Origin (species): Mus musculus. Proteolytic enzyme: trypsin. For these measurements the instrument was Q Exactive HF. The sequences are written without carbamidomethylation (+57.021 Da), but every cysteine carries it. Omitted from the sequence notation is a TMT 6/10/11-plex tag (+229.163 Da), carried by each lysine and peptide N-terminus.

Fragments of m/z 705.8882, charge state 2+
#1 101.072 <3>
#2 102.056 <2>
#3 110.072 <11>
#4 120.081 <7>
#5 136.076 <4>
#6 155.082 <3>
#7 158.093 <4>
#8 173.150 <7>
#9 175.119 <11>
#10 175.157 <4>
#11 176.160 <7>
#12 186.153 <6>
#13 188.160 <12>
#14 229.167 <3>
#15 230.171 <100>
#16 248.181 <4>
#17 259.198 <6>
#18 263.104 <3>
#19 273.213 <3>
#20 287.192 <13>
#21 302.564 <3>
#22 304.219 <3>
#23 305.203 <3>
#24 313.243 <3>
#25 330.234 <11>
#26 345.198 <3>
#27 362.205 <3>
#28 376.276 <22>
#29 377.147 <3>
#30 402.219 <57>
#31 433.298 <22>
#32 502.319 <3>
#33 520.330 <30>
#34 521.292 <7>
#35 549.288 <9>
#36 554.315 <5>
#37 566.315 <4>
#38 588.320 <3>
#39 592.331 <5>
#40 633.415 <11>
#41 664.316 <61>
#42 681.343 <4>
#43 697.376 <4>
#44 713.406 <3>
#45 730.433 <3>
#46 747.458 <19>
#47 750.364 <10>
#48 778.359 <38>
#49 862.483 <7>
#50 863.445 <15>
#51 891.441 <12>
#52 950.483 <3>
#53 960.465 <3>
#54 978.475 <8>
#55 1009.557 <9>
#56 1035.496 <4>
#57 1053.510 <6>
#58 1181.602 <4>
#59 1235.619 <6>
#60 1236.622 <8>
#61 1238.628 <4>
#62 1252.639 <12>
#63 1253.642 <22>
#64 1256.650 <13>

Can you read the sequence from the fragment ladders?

The neutral mass calculated from the precursor m/z 705.8882 and charge 2+ is 1409.762 Da.

The y-ion series, read from the C-terminus, with a start of 19.018 (water plus a proton):
y1 376.276: +357.258 = K(+229.16)
y2 433.298: +57.022 = G
y3 520.330: +87.032 = S
y4 633.415: +113.085 = L/I
y5 747.458: +114.043 = N
y6 862.483: +115.025 = D
y7 1009.557: +147.074 = F
Gap from the last y ion to MH+: 401.21 = a gap, perhaps D + G, after taking off the terminal +229.16

The b series goes from the N-terminus, and its starting value is a proton (1.007):
b1 287.192: +286.185 = G with the terminal +229.16
b2 402.219: +115.027 = D
b3 549.288: +147.069 = F
b4 664.316: +115.028 = D
b5 778.359: +114.043 = N
b6 891.441: +113.082 = L/I
b7 978.475: +87.034 = S
b8 1035.496: +57.021 = G
Mass difference, last b ion to MH+ minus H2O: 357.26 = K(+229.16)

This spectrum was matched to GDFDNLSGK, which has a computed mass of 1409.756 Da. Caveat: nothing in these steps tells L from I.

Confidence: firm, 99%
Explained peaks: y1 at 376.276, y2 at 433.298, y3 at 520.330, y4 at 633.415, y5 at 747.458, y6 at 862.483, y7 at 1009.557, b1 at 287.192, b2 at 402.219, b3 at 549.288, b4 at 664.316, b5 at 778.359, b6 at 891.441, b7 at 978.475, b8 at 1035.496, y3-H2O at 502.319, y5-NH3 at 730.433, b7-H2O at 960.465, a1 at 259.198, a3 at 521.292, a5 at 750.364, a6 at 863.445, a7 at 950.483, p-NH3²⁺ at 697.376, int. DF at 263.104, int. FDN at 377.147, immonium F at 120.081, tag ion at 230.171